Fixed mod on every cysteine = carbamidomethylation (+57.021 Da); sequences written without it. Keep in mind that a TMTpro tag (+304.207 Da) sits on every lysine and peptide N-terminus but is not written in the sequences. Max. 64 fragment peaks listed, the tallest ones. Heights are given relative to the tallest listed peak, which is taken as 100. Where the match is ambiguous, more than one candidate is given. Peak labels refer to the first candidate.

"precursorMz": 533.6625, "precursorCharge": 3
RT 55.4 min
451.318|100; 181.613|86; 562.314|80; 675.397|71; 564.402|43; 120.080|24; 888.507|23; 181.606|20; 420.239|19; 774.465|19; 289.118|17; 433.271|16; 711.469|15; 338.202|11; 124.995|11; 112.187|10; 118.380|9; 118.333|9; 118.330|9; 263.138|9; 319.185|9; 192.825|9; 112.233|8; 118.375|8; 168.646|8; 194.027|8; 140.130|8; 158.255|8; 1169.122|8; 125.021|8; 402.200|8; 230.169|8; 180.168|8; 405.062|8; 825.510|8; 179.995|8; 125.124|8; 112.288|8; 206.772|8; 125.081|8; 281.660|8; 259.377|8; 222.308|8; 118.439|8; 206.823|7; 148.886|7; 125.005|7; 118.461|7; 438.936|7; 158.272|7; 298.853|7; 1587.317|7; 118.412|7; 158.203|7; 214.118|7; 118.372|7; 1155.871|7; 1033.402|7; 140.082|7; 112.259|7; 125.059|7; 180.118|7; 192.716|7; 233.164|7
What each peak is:
m/z 120.080: immonium F
m/z 214.118: VN internal
m/z 433.271: b1
m/z 451.318: y1
m/z 562.314: b2
m/z 564.402: y2
m/z 675.397: b3
m/z 711.469: y3
m/z 774.465: b4
m/z 825.510: y4
m/z 888.507: b5
Candidates:
- QELVNFLK, 99%
Modifications: only the fixed ones
Bonds covered: 7 of 7
Observed mass: 1597.966 Da

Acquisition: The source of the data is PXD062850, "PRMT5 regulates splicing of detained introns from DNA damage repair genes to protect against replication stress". In terms of species, the sample is from Homo sapiens. Sample conditions: material: Merkel cell carcinoma cells. Protein cleavage by trypsin. Instrument: Orbitrap Eclipse, HCD.